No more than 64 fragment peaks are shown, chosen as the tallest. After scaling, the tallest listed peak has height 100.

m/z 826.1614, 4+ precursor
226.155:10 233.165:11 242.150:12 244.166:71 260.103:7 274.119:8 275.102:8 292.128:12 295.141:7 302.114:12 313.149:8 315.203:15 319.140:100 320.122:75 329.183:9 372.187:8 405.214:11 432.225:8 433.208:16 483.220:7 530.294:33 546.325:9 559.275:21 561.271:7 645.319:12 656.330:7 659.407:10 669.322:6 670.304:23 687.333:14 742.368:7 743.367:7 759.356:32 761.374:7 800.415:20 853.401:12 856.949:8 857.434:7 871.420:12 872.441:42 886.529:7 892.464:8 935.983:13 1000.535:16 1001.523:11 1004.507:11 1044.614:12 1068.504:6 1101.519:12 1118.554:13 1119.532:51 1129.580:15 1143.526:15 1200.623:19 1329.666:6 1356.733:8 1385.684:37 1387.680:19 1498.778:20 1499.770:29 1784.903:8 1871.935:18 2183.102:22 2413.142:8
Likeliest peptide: N[Deamidated]GFIQSLKDDPSQSANVLGEAQ[Deamidated]KLNDSQAPK (90%); or NGFIQ[Deamidated]SLKDDPSQSANVLGEAQ[Deamidated]KLNDSQAPK (5%)
Formula: C140H225N39O53 | Theoretical neutral mass: 3300.6110 Da | Precursor mass error: +1.7 ppm | Share of listed intensity explained: 57% | From protein: Immunoglobulin G-binding protein A (spa, P38507) | Protein's organism: Staphylococcus aureus
Fragment matches (top candidate):
226.155  y2-H2O
242.150  int(IQ)
244.166  y2
292.128  a3
295.141  int(PSQ-H2O)
302.114  b3-H2O
313.149  int(PSQ)
315.203  y3
320.122  b3
329.183  int(IQS)
372.187  int(SANV)
405.214  a4
433.208  b4
530.294  y5
561.271  b5
645.319  y6
656.330  y12-H2O++
743.367  b7-H2O
759.356  y7
761.374  b7
856.949  y16++
872.441  y8
892.464  y17++
935.983  y18++
1000.535  y9
1004.507  b9
1101.519  b10-H2O
1119.532  b10
1129.580  y10
1200.623  y11
1329.666  y12
1499.770  y14
2183.102  y21
2413.142  y23

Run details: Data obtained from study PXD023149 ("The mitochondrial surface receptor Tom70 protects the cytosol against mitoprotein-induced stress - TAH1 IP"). The origin of the sample is Saccharomyces cerevisiae. Experimental condition: material: cell lysate; extract: GFP-Trap immunoprecipitate. Digestion enzyme: trypsin. The instrument in this experiment was Q Exactive HF. The peak lists were processed by MaxQuant, which moves fragments of known charge to their 1+ m/z.